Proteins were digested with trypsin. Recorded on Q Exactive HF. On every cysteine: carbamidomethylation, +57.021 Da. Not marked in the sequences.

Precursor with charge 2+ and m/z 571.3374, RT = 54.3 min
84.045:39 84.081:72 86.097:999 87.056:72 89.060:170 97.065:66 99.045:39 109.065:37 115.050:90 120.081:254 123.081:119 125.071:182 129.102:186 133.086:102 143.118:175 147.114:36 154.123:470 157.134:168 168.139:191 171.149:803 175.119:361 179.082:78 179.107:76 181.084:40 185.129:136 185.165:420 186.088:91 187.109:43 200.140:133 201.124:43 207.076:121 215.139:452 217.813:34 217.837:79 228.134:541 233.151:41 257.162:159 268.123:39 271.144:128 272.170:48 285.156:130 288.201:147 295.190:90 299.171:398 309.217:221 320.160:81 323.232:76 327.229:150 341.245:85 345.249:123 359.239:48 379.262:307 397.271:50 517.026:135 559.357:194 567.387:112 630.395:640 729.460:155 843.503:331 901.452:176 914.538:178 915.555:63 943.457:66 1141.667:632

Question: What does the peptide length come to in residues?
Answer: Residues: 11.

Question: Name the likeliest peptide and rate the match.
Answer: (carb)-ALANVATVLAR (prob. 85%)

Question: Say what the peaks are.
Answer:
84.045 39 unknown
84.081 72 unknown
86.097 999 immonium L/I
87.056 72 a1
89.060 170 unknown
97.065 66 unknown
99.045 39 unknown
109.065 37 unknown
115.050 90 b1
120.081 254 unknown
123.081 119 unknown
125.071 182 unknown
129.102 186 unknown
133.086 102 unknown
143.118 175 unknown
147.114 36 unknown
154.123 470 unknown
157.134 168 unknown
168.139 191 unknown
171.149 803 unknown
175.119 361 y1
179.082 78 unknown
179.107 76 unknown
181.084 40 unknown
185.129 136 unknown
185.165 420 unknown
186.088 91 unknown
187.109 43 unknown
200.140 133 a2
201.124 43 unknown
207.076 121 unknown
215.139 452 unknown
217.813 34 unknown
217.837 79 unknown
228.134 541 b2
233.151 41 unknown
257.162 159 unknown
268.123 39 unknown
271.144 128 unknown
272.170 48 unknown
285.156 130 ANV internal
288.201 147 unknown
295.190 90 unknown
299.171 398 b3
309.217 221 unknown
320.160 81 unknown
323.232 76 unknown
327.229 150 unknown
341.245 85 unknown
345.249 123 unknown
359.239 48 y3
379.262 307 unknown
397.271 50 unknown
517.026 135 unknown
559.357 194 y5
567.387 112 unknown
630.395 640 y6
729.460 155 y7
843.503 331 y8
901.452 176 unknown
914.538 178 y9
915.555 63 unknown
943.457 66 unknown
1141.667 632 precursor

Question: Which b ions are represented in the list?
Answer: b1, b2 and b3.

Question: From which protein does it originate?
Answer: Nicastrin (Ncstn, P57716), residues 485 to 495.

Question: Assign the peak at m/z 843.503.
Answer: At m/z 843.503 the ion is y8, which denotes the last 8 residues (NVATVLAR), charge 1+.